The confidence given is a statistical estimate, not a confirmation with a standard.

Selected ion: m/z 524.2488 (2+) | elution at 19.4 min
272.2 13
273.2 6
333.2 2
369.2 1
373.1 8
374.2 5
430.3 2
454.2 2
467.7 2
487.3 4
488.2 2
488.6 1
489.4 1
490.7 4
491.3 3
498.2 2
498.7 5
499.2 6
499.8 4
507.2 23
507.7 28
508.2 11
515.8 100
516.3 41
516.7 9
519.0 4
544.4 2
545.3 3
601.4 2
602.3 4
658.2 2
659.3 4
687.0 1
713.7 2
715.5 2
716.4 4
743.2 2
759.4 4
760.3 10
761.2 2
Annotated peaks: y2 (272.2) | b3 (333.2) | y3 (373.1) | b4-17 (430.3) | y4 (487.3) | y5 (601.4) | b6-17 (658.2) | b7-17 (759.4)
Call: QGFNNNTPR (confidence 99%)
Mods: none; Monoisotopic mass: 1046.4894 Da; Precursor error: -6.0 ppm; Bonds covered: 5 of 8; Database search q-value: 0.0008; From protein: Uncharacterized protein (AB1Y20_021633, A0AB34JK11); Order not shown by the fragments: Q1-F3, P8-R9

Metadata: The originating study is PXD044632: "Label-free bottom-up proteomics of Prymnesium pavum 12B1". Sample from Prymnesium parvum. Proteolytic enzyme: trypsin. Mass spectrometer Orbitrap Fusion, fragmentation CID. Fragment tolerance: 0.5 m/z.